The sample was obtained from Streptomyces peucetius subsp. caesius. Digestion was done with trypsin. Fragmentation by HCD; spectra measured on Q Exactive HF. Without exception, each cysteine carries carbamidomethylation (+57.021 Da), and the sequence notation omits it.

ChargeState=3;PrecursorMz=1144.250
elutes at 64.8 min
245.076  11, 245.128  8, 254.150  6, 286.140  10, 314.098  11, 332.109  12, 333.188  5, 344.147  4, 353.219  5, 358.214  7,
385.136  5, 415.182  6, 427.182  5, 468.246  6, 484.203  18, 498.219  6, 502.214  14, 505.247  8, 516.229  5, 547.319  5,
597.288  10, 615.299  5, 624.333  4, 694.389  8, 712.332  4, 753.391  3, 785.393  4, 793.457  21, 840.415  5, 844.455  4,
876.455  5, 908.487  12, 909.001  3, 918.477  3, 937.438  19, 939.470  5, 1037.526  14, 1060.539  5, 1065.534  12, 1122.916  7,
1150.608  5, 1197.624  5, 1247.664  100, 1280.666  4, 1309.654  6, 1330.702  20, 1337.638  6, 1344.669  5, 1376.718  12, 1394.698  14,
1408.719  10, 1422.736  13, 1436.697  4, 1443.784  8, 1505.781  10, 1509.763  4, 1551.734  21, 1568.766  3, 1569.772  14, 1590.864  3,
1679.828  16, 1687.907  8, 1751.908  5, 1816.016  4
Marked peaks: y3+ +TGR = 333.188, y5+ +TI = 547.319, y6+ +F = 694.389, y7+ +V = 793.457, y8+ +D = 908.487, y9+ +E = 1037.526, y10+ +I = 1150.608, y11+ +P = 1247.664, y11++ = 624.333, y12+ +M(+15.99) = 1394.698, y15+ +PFL = 1751.908, y15++ = 876.455, y24++ = 1408.719, b3+ +AVD = 286.140, b4+ +E = 415.182, b5+ +S = 502.214, b6+ +I = 615.299, b8+ +PQ = 840.415, b12+ = 1337.638, b13+ +V = 1436.697, b14+ +D = 1551.734, b15+ +K = 1679.828, y12-CH4SO+ = 1330.702, y13-CH4SO+ = 1443.784, y14-CH4SO+ = 1590.864, y15-CH4SO+ = 1687.907, y15-CH4SO++ = 844.455, y24-CH4SO++ = 1376.718, b5-H2O+ = 484.203, b6-H2O+ = 597.288, parent-CH4SO+++ = 1122.916, internal DE = 245.076, internal PF = 245.128, internal DES-H2O = 314.098, internal DES = 332.109, internal VDE = 344.147, internal PFL = 358.214, internal PFLM(+15.99) = 505.247
ID: AVDESIPQPERDVDKPFLM(+15.99)PIEDVFTITGR (99%)
Molecular formula: C152H240N38O50S; Monoisotopic mass: 3429.7126 Da; Cleavages seen: 18 of 29; Protein's organism: Streptomyces peucetius; Neutral mass: 3429.728 Da; Stretches of unproven order: A1-D3, P7-Q8, P9-D12, P16-L18, T26-I27, T28-R30